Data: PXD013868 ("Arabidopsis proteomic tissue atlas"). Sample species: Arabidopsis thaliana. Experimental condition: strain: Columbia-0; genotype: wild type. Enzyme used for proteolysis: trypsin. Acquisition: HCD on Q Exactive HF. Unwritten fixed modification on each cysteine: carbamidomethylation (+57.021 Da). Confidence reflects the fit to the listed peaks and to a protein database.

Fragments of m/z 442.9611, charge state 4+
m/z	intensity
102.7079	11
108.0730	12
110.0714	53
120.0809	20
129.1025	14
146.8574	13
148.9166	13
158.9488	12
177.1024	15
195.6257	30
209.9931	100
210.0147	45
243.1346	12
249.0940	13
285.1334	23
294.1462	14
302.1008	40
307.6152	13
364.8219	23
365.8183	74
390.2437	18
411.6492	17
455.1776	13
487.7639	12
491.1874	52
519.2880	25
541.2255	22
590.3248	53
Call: FHEDEHGEVVAESKR
Chance of being right: 0.90
Modifications: none
Calculated mass: 1767.8176 Da
Mass error: -1.3 ppm
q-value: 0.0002
Observed mass: 1767.815 Da
Order not fixed by the main ion series: F1-H2, E3-H6, G7-E8, S13-R15
Identified fragments: 110.0714 -> immonium H | 120.0809 -> immonium F | 195.6257 -> y3++ | 285.1334 -> b2 | 390.2437 -> y3 | 487.7639 -> y9++ | 491.1874 -> b8++ | 519.2880 -> y4 | 590.3248 -> y5